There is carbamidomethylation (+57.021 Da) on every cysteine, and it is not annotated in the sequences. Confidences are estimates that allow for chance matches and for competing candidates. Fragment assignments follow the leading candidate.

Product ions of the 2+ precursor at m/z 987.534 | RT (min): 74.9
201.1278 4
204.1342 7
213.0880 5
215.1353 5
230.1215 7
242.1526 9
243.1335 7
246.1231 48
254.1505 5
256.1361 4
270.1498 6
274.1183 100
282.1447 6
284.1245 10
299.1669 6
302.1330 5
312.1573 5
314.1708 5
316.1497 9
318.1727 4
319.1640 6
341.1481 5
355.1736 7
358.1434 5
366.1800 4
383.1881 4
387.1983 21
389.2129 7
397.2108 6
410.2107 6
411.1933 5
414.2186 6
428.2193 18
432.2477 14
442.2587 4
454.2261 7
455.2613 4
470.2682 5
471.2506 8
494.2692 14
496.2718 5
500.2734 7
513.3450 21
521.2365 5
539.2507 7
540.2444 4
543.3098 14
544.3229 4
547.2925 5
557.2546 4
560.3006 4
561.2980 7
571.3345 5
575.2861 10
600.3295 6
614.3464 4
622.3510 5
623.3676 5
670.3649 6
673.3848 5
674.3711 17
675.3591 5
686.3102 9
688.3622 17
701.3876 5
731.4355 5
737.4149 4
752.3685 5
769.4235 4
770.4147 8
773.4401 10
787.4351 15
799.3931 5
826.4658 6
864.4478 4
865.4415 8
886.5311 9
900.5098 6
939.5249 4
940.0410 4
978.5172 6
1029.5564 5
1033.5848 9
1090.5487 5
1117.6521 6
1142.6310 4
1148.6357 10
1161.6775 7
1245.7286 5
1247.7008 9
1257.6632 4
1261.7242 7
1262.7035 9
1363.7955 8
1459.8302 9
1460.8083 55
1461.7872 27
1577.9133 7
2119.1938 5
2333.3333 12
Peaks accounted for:
204.13 y2 +GK
318.17 y3 +N
560.30 y5 +EL
673.38 y6 +L
1261.72 y11
1459.83 y13 +PT
274.12 b2 +SW
387.20 b3 +L
622.35 y11-H2O++
246.12 a2
978.52 parent-H2O++
688.36 internal PTTQFL
Suggested sequence: SWLQPTTQFLVLELNGK [confident]
Precursor neutral mass: 1973.053 Da | Order not fixed by the main ion series: S1-W2, P5-T6, T7-V11, E13-L14, G16-K17

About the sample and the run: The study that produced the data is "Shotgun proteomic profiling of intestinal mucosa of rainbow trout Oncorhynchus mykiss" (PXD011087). In terms of species, the sample is from Oncorhynchus mykiss. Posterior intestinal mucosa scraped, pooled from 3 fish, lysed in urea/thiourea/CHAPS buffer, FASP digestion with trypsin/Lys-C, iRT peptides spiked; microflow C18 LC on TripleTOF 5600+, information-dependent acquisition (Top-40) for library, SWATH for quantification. Sample details: material: posterior intestinal mucosa; treatment: Yersinia ruckeri biotype 2 (A7959-11) bath exposure; time: 3 days post exposure; extract: FASP tryptic digest. Protease used: trypsin. Instrument: TripleTOF 5600.